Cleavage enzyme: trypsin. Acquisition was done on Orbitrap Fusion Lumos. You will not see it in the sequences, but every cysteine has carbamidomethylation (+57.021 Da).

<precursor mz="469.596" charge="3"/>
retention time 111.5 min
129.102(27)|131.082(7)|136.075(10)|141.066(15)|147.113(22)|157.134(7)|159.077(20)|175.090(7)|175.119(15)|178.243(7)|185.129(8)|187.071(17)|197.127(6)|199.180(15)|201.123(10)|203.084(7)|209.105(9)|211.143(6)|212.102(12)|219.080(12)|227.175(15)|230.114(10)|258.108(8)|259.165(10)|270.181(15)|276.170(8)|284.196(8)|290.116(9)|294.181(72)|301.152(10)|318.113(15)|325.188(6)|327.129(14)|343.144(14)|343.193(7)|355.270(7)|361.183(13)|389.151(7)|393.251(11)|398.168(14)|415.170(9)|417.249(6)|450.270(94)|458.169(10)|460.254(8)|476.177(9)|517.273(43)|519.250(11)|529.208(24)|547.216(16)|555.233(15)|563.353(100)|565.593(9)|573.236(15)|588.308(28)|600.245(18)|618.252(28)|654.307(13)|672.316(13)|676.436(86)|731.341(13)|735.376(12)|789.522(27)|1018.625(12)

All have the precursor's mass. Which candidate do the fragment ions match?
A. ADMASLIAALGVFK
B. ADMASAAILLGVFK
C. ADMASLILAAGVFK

B fits best.

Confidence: 0.99
Explained peaks:
- 129.102: y1-H2O+
- 147.113: y1+
- 157.134: int(AI-CO)
- 159.077: a2+
- 175.090: int(MA-CO)
- 185.129: int(AI)
- 187.071: b2+
- 197.127: y3++
- 199.180: int(IL-CO)
- 203.084: int(MA)
- 212.102: int(ASA-H2O)
- 227.175: int(IL)
- 230.114: int(ASA)
- 270.181: int(LGV)
- 276.170: y2-H2O+
- 284.196: int(LLG)
- 290.116: a3+
- 294.181: y2+
- 301.152: int(ASAA)
- 318.113: b3+
- 389.151: b4+
- 393.251: y3+
- 417.249: int(LGVF)
- 450.270: y4+
- 458.169: b5-H2O+
- 476.177: b5+
- 529.208: b6-H2O+
- 547.216: b6+
- 563.353: y5+
- 600.245: b7-H2O+
- 618.252: b7+
- 676.436: y6+
- 731.341: b8+
- 789.522: y7+
- 1018.625: y10+